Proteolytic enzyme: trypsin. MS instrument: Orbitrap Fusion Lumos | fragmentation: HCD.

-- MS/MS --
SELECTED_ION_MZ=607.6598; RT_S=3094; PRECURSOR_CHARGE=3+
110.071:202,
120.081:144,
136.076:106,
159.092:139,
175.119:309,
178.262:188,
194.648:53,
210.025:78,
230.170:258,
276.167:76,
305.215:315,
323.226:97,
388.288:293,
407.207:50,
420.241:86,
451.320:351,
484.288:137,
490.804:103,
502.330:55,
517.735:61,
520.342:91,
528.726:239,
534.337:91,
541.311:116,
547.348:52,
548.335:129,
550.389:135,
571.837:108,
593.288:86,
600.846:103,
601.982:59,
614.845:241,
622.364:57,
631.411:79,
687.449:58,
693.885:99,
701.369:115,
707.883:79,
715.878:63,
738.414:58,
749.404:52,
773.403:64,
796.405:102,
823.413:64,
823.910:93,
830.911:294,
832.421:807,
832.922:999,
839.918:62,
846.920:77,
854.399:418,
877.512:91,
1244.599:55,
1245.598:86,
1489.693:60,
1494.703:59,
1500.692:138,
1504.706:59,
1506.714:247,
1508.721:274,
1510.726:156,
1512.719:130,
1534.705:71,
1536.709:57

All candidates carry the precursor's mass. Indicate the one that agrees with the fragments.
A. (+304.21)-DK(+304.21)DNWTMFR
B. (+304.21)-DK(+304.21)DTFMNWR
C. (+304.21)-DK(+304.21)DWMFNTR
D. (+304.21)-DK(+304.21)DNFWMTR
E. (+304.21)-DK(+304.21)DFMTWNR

Answer: D ((+304.21)-DK(+304.21)DNFWMTR). Matched b and y ions: 6 for A, 5 for B, 7 for C, 12 for D and 5 for E.

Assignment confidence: very strong, 99%
Marked peaks:
120.081  immonium F
159.092  immonium W
175.119  y1
276.167  y2
305.215  tag ion
407.207  y3
420.241  b1
484.288  b3(2+)
541.311  b4(2+)
593.288  y4
601.982  p-17(3+)
614.845  b5(2+)
701.369  y8(2+)
707.883  b6(2+)
773.403  b7(2+)
854.399  y6